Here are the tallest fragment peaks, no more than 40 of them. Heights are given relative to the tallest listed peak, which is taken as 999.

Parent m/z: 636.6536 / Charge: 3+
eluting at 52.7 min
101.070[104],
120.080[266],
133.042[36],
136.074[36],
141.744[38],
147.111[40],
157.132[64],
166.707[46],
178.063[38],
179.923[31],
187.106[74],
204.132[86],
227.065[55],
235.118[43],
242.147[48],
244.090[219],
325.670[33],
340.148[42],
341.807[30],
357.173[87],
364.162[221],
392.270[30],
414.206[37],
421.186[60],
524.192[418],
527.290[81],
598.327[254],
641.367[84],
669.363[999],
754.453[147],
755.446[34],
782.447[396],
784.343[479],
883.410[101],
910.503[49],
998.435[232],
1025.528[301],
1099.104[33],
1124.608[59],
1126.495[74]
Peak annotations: 147.111 is y1+ +K, 204.132 is y2+ +G, 364.162 is y3+ +C[+57.0215], 524.192 is y4+ +C[+57.0215], 784.343 is y6+ +FL, 883.410 is y7+ +V, 998.435 is y8+ +D, 1126.495 is y9+ +Q, 414.206 is b3+ +RQE, 527.290 is b4+ +L, 598.327 is b5+ +A, 669.363 is b6+ +A, 782.447 is b7+ +I, 910.503 is b8+ +Q, 1025.528 is b9+ +D, 187.106 is y2-NH3+, 641.367 is a6+, 754.453 is a7+, 242.147 is int(IQ), 244.090 is int(QD), 357.173 is int(IQD), 421.186 is int(FLC[+57.0215]), 101.070 is imm(Q), 120.080 is imm(F), 133.042 is imm(C(cam))
Candidates:
* RQELAAIQDVFLC[+57.0215]C[+57.0215]GK 99%
Modified residues: carbamidomethylation on C13 and carbamidomethylation on C14; Chemical formula: C81H134N24O25S2; Calculated monoisotopic mass: 1906.9393 Da; Error: -0.2 ppm; Order not shown by the fragments: R1-E3, F11-L12

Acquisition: Derived from Homo sapiens. Sample conditions: clinical group: histologically normal; time: adult; material: platelets; extract: basic reversed-phase peptide fractionation; method: basic reversed-phase fractionation, LTQ Orbitrap Velos; fraction: 17. Protease used: trypsin. Fragmentation technique: HCD.